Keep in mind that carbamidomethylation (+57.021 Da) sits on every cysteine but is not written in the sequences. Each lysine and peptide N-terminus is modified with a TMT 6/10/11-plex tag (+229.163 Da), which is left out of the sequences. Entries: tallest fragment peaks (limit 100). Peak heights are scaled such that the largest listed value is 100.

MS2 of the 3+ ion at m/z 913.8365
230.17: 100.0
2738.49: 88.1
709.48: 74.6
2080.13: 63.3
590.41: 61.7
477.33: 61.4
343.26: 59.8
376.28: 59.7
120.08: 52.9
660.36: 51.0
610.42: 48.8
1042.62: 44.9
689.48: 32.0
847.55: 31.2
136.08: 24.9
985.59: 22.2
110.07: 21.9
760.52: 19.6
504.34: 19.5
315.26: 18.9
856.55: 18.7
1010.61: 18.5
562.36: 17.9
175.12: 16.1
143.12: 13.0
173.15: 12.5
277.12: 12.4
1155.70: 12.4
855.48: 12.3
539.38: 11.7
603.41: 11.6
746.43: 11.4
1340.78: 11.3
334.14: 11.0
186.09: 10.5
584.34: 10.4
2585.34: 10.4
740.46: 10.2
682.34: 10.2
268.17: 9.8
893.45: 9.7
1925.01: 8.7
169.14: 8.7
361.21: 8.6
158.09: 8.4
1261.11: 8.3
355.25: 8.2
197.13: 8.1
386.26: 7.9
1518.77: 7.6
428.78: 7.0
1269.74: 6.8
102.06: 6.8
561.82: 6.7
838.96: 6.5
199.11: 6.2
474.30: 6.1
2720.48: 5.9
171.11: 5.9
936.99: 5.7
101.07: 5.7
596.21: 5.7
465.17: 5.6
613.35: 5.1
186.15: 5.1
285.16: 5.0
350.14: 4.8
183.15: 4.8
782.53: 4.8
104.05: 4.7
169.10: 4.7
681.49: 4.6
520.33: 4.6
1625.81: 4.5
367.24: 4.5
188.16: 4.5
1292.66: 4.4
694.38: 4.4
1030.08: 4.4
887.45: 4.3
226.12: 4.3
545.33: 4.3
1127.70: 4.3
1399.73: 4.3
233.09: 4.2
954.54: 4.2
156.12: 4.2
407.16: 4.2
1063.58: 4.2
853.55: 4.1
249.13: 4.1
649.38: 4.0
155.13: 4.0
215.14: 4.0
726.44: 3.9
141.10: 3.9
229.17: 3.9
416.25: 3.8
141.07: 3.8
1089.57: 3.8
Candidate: GTPQIEVSFDIDANGILHVGAK
Conf.: 0.90
Mods: only the fixed ones; Chemical formula: C117[13C]8H201N29[15N]2O37; Calculated mass: 2738.5009 Da; Precursor mass error: -4.8 ppm; Matched intensity: 21%; Backbone bonds with an ion: 9 of 21; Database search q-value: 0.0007; From protein: Chaperone protein DnaK (dnaK, Q0K757); Residues: 469-490; Residues the ladder does not order: G1-Q4, S8-I16, G20-A21
Annotated peaks: 376.28 is y1 | 504.34 is y3 | 603.41 is y4 | 740.46 is y5 | 853.55 is y6 | 613.35 is b4 | 726.44 is b5 | 855.48 is b6 | 954.54 is b7 | 1399.73 is b11-NH3 | 101.07 is imm(Q) | 102.06 is imm(E) | 110.07 is imm(H) | 120.08 is imm(F) | 230.17 is whole tag

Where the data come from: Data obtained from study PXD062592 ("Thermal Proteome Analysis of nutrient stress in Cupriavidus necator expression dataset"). The sample material stems from Cupriavidus necator H16. Sample details: strain: H16; material: cells. Digestion was done with trypsin. Spectra from Q Exactive. Where isotope peaks gave a fragment's charge, it was converted to its singly charged m/z.